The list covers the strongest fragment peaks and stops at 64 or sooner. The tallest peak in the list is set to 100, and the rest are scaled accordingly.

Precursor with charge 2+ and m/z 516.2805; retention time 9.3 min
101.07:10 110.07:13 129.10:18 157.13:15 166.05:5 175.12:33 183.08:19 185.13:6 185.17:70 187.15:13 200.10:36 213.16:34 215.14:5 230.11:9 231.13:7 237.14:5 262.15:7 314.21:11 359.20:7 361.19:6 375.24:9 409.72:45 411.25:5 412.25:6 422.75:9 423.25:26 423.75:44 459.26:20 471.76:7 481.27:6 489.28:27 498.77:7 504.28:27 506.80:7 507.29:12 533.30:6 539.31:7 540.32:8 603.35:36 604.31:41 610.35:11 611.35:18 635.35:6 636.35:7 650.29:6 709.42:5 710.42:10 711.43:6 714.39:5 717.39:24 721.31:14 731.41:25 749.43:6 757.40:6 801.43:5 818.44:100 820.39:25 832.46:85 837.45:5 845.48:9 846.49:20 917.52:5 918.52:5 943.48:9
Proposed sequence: AQTQVELSR [0.99]
Modified residues: none | Elemental formula: C42H74N14O16 | Theoretical neutral mass: 1030.5407 Da | Precursor error: +5.5 ppm | Share of listed intensity explained: 28% | Bond coverage: 7 of 8 | Organism: Acididesulfobacillus acetoxydans
Interpreted peaks: imm. Q 101.07; y1+ 175.12; b2-NH3+ 183.08; b2+ 200.10; y2+ 262.15; y3+ 375.24; y8-H2O++ 471.76; y4+ 504.28; y5+ 603.35; y6+ 731.41; y7+ 832.46; y8-NH3+ 943.48
Probable second peptide in the scan: LVTLDKADR, 2+, precursor 515.80. Ions: b2+ 213.16; b3+ 314.21; y4+ 489.28; y5+ 604.31; y6+ 717.39; y7+ 818.44

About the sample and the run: Sample: Acididesulfobacillus acetoxydans. The sample: strain: DSM 29876; material: cells; medium: anoxic basal medium with glycerol and yeast extract; time: mid-exponential phase; treatment: nitrate as electron acceptor (20 mM nitrate). Proteins were digested with trypsin. Note that the data were acquired on Orbitrap Exploris 480 with HCD fragmentation.